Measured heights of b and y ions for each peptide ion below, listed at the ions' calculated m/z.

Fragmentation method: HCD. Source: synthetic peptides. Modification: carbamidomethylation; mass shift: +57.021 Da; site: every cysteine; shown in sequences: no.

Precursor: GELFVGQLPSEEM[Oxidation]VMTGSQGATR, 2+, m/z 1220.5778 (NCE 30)
'187.0713': 5 [b2]
'276.1666': 4 [y2]
'300.1554': 27 [b3]
'447.2238': 16 [b4]
'546.2922': 15 [b5]
'619.3158': 5 [y6]
'676.3373': 8 [y7]
'731.3723': 18 [b7]
'777.3849': 8 [y8]
'798.8533': 23 [y15^2]
'844.4564': 24 [b8]
'1283.5719': 7 [y12]
'1433.6617': 8 [b13]
'1532.7301': 42 [b14]
'1596.6992': 100 [y15]
'1709.7833': 7 [y16]

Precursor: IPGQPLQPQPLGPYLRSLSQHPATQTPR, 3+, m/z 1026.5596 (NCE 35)
'175.1190': 5 [y1]
'211.1441': 12 [b2]
'268.1656': 4 [b3]
'272.1717': 4 [y2]
'373.2194': 1 [y3]
'396.2242': 20 [b4]
'493.2769': 7 [b5]
'602.3256': 1 [y5]
'606.3610': 4 [b6]
'734.4196': 6 [b7]
'739.8948': 1 [y13^2]
'770.4155': 10 [y7]
'907.4744': 3 [y8]
'926.4948': 4 [y16^2]
'955.0056': 6 [y17^2]
'1011.5476': 2 [y18^2]
'1060.0740': 27 [y19^2]
'1122.5651': 2 [y10]
'1124.1033': 4 [y20^2]
'1172.6296': 100 [y21^2]
'1236.6589': 12 [y22^2]
'1293.2009': 5 [y23^2]
'1322.6812': 2 [y12]
'1341.7274': 50 [y24^2]
'1434.2673': 7 [y26^2]
'1482.7938': 2 [y27^2]

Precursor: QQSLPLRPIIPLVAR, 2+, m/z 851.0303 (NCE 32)
'175.1190': 100 [y1]
'257.1244': 21 [b2]
'344.1565': 16 [b3]
'573.8533': 14 [b10^2]
'622.9137': 18 [y11^2]
'679.4557': 16 [y12^2]
'823.4785': 21 [b7]
'878.5822': 61 [y8]
'1146.6993': 46 [b10]
'1356.8362': 11 [b12]
'1526.9417': 32 [b14]